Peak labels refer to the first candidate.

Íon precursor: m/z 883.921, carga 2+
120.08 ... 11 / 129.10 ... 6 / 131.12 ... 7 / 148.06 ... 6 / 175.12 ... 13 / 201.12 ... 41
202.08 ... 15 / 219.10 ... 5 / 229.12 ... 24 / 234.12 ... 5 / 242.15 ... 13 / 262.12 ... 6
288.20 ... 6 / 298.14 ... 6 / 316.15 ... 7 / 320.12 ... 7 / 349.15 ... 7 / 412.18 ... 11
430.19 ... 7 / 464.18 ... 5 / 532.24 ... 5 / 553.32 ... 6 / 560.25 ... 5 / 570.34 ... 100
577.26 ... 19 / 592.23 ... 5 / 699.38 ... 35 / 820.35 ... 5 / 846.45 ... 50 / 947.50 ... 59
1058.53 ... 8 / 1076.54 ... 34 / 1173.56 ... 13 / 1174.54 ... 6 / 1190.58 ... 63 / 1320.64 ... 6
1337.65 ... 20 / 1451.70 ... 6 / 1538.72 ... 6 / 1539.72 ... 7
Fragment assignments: Imm-F at 120.08, y1 at 175.12, a2 at 201.12, internal SN at 202.08, b2 at 229.12, internal NF-CO at 234.12, internal NF at 262.12, y2 at 288.20, b3-H2O at 298.14, b3 at 316.15, internal SNF at 349.15, b4-H2O at 412.18, b4 at 430.19, y5 at 570.34, b5 at 577.26, y6 at 699.38, b7 at 820.35, y7 at 846.45, y8 at 947.50, y9-H2O at 1058.53, y9 at 1076.54, y10-NH3 at 1173.56, y10 at 1190.58, y11 at 1337.65, y12 at 1451.70, y13 at 1538.72, y13 iso1 at 1539.72
Best candidate: DISNFNETFEPNALR, probability 0.99
Chemical formula: C77H115N21O27
Theoretical neutral mass: 1765.8271 Da
Share of listed intensity explained: 88%
Protein's organism: Cellulophaga lytica
Precursor neutral mass: 1765.827 Da

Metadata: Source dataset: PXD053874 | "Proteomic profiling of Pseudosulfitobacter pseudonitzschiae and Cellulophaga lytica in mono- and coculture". Species listed for the study: Cellulophaga lytica and Pseudosulfitobacter pseudonitzschiae. Recorded for this sample: material: cells from agar colonies; medium: RMAR agar (1.2% agar). Digestion was done with trypsin. Measured on Orbitrap Exploris 480 (HCD).